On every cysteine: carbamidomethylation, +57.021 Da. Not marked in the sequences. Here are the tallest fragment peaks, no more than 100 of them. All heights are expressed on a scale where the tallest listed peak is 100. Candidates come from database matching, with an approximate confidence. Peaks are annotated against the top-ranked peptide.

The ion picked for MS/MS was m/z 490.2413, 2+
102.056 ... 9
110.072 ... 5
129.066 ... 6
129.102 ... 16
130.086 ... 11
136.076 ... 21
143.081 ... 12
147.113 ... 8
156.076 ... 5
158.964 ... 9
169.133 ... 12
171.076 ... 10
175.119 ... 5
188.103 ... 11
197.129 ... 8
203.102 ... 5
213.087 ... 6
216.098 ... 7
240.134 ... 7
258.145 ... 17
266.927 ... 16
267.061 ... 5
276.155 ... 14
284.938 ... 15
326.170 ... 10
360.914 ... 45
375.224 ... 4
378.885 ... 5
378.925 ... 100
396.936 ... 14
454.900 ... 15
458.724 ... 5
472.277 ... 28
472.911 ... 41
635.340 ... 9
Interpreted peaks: 472.277 (y(4)); 136.076 (imm Y); 258.145 (y(2)-H2O); 129.102 (y(1)-H2O); 276.155 (y(2)); 130.086 (y(1)-NH3); 188.103 (a(2)); 326.170 (int(PVE)); 635.340 (y(5)); 102.056 (imm E); 147.113 (y(1)); 216.098 (b(2)); 375.224 (y(3))
Interpretation: NTEYPVEK - almost certain, 99%
PTMs: none | Chemical formula: C43H66N10O16 | Precursor error: +2.3 ppm | Backbone bonds with an ion: 6 of 7 | Protein: Medium-chain specific acyl-CoA dehydrogenase, mitochondrial (Acadm, P08503) | Observed mass: 978.468 Da | Cleavage: one end was not made by the enzyme | Order not fixed by the main ion series: N1-T2

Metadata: organism=Rattus norvegicus. The sample: method: nanoLC-MS/MS, data-dependent acquisition, label-free. Peptides were generated by digestion with trypsin.